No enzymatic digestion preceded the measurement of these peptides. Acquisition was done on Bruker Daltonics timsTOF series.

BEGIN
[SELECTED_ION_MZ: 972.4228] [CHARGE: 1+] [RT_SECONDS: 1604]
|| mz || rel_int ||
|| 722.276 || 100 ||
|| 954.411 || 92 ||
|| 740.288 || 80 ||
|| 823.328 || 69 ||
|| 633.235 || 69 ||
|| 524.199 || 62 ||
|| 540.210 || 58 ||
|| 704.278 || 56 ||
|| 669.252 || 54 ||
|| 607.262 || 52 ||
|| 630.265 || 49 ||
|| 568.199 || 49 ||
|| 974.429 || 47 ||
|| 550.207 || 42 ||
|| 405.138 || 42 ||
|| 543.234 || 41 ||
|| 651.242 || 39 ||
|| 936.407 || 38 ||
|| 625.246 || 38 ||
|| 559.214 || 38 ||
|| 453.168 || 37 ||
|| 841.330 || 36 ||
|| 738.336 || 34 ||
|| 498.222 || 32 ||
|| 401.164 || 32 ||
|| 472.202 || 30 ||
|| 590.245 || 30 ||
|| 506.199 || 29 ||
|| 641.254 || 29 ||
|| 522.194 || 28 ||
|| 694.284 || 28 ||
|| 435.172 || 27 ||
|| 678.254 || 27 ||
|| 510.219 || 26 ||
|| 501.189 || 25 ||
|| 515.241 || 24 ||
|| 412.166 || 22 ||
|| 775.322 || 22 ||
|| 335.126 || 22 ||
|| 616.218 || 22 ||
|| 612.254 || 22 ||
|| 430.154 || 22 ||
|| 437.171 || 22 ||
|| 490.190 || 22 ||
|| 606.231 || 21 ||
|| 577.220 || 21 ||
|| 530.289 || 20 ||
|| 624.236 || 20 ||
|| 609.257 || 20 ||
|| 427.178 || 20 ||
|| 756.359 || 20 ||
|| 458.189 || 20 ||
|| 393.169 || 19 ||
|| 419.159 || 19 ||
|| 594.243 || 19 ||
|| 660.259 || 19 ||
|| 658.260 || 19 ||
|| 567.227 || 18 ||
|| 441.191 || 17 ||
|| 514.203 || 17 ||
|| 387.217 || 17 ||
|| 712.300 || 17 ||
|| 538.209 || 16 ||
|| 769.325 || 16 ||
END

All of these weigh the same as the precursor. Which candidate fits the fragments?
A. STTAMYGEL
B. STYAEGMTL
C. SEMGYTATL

C, i.e. SEMGYTATL. Ion matches (b and y): 3 for A, 3 for B and 6 for C.

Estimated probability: 99%
Fragment annotation: {"387.217": "y(4)-H2O+", "393.169": "internal GYTA", "405.138": "b(4)+", "540.210": "a(5)+", "550.207": "b(5)-H2O+", "568.199": "b(5)+", "641.254": "a(6)+", "651.242": "b(6)-H2O+", "669.252": "b(6)+", "712.300": "a(7)+", "722.276": "b(7)-H2O+", "738.336": "y(7)-H2O+", "740.288": "b(7)+", "756.359": "y(7)+", "823.328": "b(8)-H2O+", "841.330": "b(8)+", "954.411": "p-H2O+"}